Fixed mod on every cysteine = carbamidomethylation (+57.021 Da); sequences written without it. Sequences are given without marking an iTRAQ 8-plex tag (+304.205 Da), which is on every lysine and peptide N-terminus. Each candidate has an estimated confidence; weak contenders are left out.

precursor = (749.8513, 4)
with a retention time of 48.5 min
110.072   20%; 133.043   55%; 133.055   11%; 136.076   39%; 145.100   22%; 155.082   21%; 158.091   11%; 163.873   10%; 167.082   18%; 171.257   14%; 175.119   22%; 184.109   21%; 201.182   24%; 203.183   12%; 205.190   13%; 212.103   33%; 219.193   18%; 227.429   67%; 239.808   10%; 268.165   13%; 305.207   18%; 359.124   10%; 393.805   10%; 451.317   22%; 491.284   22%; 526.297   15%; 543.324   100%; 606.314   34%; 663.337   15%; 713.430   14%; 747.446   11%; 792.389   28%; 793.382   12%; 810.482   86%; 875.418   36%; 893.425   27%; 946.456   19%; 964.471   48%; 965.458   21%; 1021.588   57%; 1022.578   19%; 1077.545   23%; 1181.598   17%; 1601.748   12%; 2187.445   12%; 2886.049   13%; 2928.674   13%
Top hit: WDGETAICDDGAGYCPNPGIPLGTR
Estimated probability: 99%
PTMs: only the fixed ones | Elemental formula: C121[13C]7H194N35[15N]O43S2 | Calculated monoisotopic mass: 2995.3747 Da | Bond coverage: 13 of 24 | Order taken from the database: C8-Y14, P16-N17, G19-I20, P21-T24
Explained peaks:
m/z 133.043: Imm-C(cam)
m/z 136.076: Imm-Y
m/z 155.082: internal PG
m/z 158.091: y1-NH3
m/z 175.119: y1
m/z 184.109: internal PN-CO
m/z 212.103: internal PN
m/z 268.165: internal PGI
m/z 491.284: b1
m/z 526.297: y5-NH3
m/z 543.324: y5
m/z 606.314: b2
m/z 663.337: b3
m/z 713.430: y7
m/z 792.389: b4
m/z 810.482: y8
m/z 875.418: b5-H2O
m/z 893.425: b5
m/z 946.456: b6-H2O
m/z 964.471: b6
m/z 1021.588: y10
m/z 1077.545: b7
m/z 1181.598: y11

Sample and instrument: The specimen is from Capra hircus. Sample conditions: strain: Anhui white goat; material: ovary; itraq mix: prepubertal and pubertal ovaries. Cleavage enzyme: trypsin. Mass spectrometer: Q Exactive HF.